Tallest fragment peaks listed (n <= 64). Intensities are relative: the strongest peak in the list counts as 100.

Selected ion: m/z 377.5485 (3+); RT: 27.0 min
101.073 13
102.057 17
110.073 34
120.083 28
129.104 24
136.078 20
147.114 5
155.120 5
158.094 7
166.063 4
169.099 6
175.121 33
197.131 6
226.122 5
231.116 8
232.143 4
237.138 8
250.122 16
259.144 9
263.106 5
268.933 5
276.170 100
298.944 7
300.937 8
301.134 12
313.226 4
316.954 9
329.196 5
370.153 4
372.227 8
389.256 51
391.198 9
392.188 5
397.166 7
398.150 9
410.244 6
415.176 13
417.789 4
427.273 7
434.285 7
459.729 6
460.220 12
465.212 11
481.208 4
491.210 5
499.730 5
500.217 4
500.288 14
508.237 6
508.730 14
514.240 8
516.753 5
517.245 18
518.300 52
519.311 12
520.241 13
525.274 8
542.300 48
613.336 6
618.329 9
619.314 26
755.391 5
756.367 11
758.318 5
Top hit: KIANDAEITR (confident)
PTMs: none; Monoisotopic mass: 1129.6091 Da; Precursor error: +12.8 ppm; Matched intensity: 44%; Backbone bonds with an ion: 7 of 9; Order not fixed by the main ion series: K1-A3
Peak assignments: 102.057 E immonium; 158.094 y1-NH3; 175.121 y1; 259.144 y2-NH3; 276.170 y2; 313.226 b3; 372.227 y3-NH3; 389.256 y3; 410.244 b4-NH3; 427.273 b4; 500.288 y4-H2O; 518.300 y4; 525.274 b5-NH3; 542.300 b5; 613.336 b6

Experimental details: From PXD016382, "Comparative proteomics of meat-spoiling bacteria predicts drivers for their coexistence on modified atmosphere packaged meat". Experimental condition: material: bacterial cells; medium: meat simulation medium; time: exponential growth phase. Protein digestion was performed with trypsin. Acquisition: HCD on Q Exactive HF-X.